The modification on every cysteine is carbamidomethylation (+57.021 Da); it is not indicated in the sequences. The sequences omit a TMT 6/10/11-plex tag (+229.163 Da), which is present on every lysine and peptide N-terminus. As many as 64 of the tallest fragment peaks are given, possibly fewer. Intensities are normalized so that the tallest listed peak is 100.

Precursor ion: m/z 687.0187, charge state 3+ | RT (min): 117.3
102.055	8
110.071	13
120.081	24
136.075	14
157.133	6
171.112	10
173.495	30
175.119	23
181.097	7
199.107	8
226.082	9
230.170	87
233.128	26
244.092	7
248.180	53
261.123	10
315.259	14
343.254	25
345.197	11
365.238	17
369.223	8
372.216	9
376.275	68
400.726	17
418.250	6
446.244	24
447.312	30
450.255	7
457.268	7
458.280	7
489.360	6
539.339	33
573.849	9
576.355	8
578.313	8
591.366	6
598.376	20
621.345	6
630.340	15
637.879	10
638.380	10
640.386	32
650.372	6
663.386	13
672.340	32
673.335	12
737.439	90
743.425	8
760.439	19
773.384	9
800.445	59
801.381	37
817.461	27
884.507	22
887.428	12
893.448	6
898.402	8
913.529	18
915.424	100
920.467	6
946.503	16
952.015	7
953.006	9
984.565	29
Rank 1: DTPEENPYFPTYK
Certainty: almost certain, 99%
Runners-up: none in contention
Calculated mass: 2058.0352 Da | Bonds covered: 10 of 12 | Measured neutral mass: 2058.034 Da | Order not shown by the fragments: P3-E4, P7-Y8
Explained peaks: 102.055 imm(E); 120.081 imm(F); 136.075 imm(Y); 230.170 cleaved tag; 345.197 b1; 369.223 y4++; 376.275 y1; 418.250 a2; 446.244 b2; 539.339 y2; 640.386 y3; 672.340 b4; 737.439 y4; 773.384 a5; 801.381 b5; 884.507 y5; 887.428 a6; 898.402 b6-NH3; 915.424 b6

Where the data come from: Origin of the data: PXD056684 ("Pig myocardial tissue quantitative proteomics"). Origin (species): Sus scrofa domesticus. Sample conditions: strain: Large White; material: myocardial tissue. Protein digestion was performed with trypsin. Instrument = Orbitrap Fusion; fragmentation = HCD.